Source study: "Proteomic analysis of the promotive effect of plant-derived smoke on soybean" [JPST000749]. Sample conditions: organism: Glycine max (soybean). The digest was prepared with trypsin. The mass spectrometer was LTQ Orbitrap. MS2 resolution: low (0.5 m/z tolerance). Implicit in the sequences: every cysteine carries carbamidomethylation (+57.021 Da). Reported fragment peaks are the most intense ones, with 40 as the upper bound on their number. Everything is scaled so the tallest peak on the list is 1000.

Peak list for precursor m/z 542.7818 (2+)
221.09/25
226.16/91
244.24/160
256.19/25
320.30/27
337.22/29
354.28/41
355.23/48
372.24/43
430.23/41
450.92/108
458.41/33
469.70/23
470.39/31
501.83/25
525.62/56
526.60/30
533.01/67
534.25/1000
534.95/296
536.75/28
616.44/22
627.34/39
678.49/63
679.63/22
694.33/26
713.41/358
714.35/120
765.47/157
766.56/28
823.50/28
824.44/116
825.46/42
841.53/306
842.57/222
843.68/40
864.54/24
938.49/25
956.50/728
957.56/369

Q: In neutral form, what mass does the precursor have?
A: The neutral mass is 1083.549 Da, from (m/z − 1.00728) × 2.

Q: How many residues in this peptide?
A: Residue count: 8.

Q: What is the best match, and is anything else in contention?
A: KNEPWWPK, probability 0.99

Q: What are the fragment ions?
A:
226.16,b2-NH3 or y2-H2O
244.24,y2
354.28,b3-H2O
355.23,b3-NH3
372.24,b3
430.23,y3
534.25,parent-H2O²⁺
616.44,y4
627.34,a5
713.41,y5
714.35,y5 13C
823.50,b6-H2O
824.44,b6-NH3 or y6-H2O
841.53,b6
956.50,y7
957.56,y7 13C

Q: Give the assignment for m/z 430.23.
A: m/z 430.23 is y3: the last 3 residues (WPK), charge 1+.

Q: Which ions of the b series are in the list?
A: b3 and b6.

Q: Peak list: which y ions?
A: y2, y3, y4, y5 and y7.

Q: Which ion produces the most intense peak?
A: Peak at m/z 534.25, assigned parent-H2O²⁺: the whole peptide after loss of water.